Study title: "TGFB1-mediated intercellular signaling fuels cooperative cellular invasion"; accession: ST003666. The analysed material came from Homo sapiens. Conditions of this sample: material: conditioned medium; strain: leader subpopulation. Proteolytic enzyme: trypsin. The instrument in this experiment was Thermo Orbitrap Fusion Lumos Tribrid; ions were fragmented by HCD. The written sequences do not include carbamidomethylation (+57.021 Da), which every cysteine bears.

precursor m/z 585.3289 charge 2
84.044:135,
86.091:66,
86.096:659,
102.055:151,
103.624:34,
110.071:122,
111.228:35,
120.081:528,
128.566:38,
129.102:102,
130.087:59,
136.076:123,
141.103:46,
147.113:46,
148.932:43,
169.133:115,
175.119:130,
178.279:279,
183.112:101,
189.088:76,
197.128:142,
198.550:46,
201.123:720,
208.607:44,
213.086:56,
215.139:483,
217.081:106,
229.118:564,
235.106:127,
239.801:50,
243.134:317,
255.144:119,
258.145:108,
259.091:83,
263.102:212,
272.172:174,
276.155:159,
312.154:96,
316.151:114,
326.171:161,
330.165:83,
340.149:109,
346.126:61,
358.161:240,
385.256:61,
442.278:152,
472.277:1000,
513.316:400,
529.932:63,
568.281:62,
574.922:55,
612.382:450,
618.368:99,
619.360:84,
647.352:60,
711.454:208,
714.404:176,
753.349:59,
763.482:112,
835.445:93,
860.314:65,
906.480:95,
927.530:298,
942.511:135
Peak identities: 175.119 = y1, 272.172 = y2, 385.256 = y3, 442.278 = y4, 513.316 = y5, 612.382 = y6, 711.454 = y7, 927.530 = y9, 243.134 = b2, 330.165 = b3, 255.144 = y2-NH3, 312.154 = b3-H2O, 215.139 = a2, 316.151 = SEV internal, 346.126 = ESE internal, 84.044 = E-H2O immonium, 86.096 = L/I immonium, 102.055 = E immonium
Candidate: IESEVVAGIPR
Estimated confidence: 99%
Other candidates: none close
Formula: C51H88N14O17; Monoisotopic mass: 1168.6452 Da; Precursor mass error: -1.7 ppm; Share of listed intensity explained: 37%; Backbone bonds with an ion: 9 of 10; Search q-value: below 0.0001; Precursor neutral mass: 1168.643 Da